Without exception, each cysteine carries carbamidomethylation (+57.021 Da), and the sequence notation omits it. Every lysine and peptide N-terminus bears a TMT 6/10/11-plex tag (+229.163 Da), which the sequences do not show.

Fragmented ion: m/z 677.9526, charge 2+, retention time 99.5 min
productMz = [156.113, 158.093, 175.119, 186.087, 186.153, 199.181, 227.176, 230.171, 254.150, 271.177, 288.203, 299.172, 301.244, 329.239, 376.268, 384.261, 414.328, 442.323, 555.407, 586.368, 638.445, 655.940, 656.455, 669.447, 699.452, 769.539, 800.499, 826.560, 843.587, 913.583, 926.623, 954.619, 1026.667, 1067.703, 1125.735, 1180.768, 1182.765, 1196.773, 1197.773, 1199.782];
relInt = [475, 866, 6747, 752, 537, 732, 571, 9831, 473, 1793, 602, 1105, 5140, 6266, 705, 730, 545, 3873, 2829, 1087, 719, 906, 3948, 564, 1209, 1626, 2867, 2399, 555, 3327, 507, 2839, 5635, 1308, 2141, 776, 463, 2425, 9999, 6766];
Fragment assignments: y1 = 175.119, y2 = 288.203, y5 = 586.368, y6 = 699.452, y7 = 800.499, y8 = 913.583, y9 = 1026.667, b1 = 329.239, b2 = 442.323, b3 = 555.407, b4 = 656.455, b5 = 769.539, b6 = 826.560, b7 = 954.619, b8 = 1067.703, y1-NH3 = 158.093, y2-NH3 = 271.177, y3-NH3 = 384.261, b4-H2O = 638.445, a1 = 301.244, a2 = 414.328, a7 = 926.623, prec-NH3++ = 669.447, internal GQ = 186.087, internal LL-CO = 199.181, internal LL = 227.176, internal LGQ = 299.172, cleaved tag = 230.171
Peptide: VLLTLGQLLR - near certain
Calculated monoisotopic mass: 1353.8911 Da
Cleavages seen: 9 of 9
Protein's organism: Synechococcus elongatus
Neutral mass: 1353.891 Da
Residues whose order the peaks leave open: none

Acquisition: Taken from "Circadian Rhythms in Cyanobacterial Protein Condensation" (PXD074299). Taxonomy: Synechococcus elongatus PCC 7942 = FACHB-805. Sample conditions: strain: PCC 7942; time: dusk; extract: soluble supernatant fraction. The protease used was trypsin. The spectra come from Orbitrap Fusion Lumos, and fragmentation was by HCD.